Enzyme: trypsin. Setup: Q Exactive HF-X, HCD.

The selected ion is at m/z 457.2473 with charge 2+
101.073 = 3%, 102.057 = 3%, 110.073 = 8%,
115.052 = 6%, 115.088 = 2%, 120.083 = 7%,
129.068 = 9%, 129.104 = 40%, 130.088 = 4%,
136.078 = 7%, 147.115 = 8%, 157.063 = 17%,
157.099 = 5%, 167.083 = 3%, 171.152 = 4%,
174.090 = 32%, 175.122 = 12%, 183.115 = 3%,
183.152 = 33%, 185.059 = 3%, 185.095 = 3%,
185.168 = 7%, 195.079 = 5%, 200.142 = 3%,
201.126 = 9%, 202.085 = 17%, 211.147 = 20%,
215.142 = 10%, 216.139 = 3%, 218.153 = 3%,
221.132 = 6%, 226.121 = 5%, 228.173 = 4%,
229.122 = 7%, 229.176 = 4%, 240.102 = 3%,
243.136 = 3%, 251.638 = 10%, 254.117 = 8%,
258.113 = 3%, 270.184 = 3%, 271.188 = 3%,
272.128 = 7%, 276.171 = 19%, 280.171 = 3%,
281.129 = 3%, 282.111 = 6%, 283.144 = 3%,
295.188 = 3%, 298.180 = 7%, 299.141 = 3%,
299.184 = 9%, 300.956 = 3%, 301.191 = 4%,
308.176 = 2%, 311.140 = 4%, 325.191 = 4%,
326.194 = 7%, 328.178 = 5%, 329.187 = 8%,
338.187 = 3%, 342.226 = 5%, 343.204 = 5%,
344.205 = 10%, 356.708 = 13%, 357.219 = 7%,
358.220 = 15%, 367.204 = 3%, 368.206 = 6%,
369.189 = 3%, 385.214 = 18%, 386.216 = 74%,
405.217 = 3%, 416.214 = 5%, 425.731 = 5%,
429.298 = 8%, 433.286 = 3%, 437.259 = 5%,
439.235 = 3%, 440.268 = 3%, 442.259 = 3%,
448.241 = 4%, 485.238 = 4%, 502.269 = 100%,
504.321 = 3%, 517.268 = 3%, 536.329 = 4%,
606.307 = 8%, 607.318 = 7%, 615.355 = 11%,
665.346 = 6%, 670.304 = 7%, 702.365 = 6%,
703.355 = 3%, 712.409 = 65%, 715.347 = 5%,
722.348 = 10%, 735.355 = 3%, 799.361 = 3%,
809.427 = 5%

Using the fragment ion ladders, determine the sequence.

In neutral form, the 2+ precursor at m/z 457.2473 has a mass of 912.480 Da.

Stepping through the y ions from the C-terminus, beginning from water plus a proton (19.018):
y1 175.122: +156.104 = R
y2 276.171: +101.049 = T
y3 405.217: +129.046 = E
y4 502.269: +97.052 = P
y5 615.355: +113.086 = L/I
y6 712.409: +97.054 = P
Step from the final y ion to the whole peptide (MH+): 201.08 = a gap consistent with N + S

We read the b series from the N-terminus, starting from a proton (1.007):
b2 202.085: +201.078 = a gap consistent with N + S
b3 299.141: +97.056 = P

Partial sequence: [201.078]PLPETR. L = Leu or Ile.

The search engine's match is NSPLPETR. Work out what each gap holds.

The gap of 201.078 is NS, calculated 201.075.
The peptide's calculated mass is 912.466 Da.

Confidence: confident
Peak labels: 502.27 is y4, 712.41 is y6, 174.09 is a2, 276.17 is y2, 202.09 is b2, 356.71 is y6++, 175.12 is y1, 615.36 is y5, 722.35 is b7-NH3, 251.64 is y4++, 298.18 is internal SPL, 282.11 is b3-NH3, 485.24 is y4-NH3, 448.24 is precursor-H2O++, 299.14 is b3, 280.17 is internal SPL-H2O, 405.22 is y3, 281.13 is b3-H2O, 102.06 is imm(E), 185.06 is b2-NH3